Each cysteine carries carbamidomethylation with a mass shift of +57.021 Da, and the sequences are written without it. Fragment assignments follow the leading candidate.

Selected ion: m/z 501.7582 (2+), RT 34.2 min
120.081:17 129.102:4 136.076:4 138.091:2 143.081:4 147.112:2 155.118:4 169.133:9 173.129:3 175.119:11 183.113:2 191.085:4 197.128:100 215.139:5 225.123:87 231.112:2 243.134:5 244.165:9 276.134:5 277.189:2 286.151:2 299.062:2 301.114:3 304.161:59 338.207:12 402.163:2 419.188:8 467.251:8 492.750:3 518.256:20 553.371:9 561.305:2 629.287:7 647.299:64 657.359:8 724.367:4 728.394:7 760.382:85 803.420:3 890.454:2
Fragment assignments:
175.119,y1
304.161,y2
419.188,y3
518.256,y4
647.299,y5
760.382,y6
243.134,b2
286.151,y2-H2O
402.163,y3-NH3
629.287,y5-H2O
225.123,b2-H2O
338.207,b3-H2O
467.251,b4-H2O
215.139,a2
492.750,p-H2O²⁺
Candidate: [Acetyl]-TVIEVDER (0.99)
Modified residues: acetylation on the N-terminus | Precursor mass error: -1.1 ppm | Explained intensity: 64% | Bonds covered: 6 of 7 | Protein match: Protein Z-dependent protease inhibitor (SERPINA10, Q9UK55) | Position in protein: 386-393 | Taxon: Homo sapiens | Precursor neutral mass: 1001.502 Da

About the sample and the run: Organism of origin: Homo sapiens. Proteins were cut into peptides with trypsin. Dissociation method: HCD.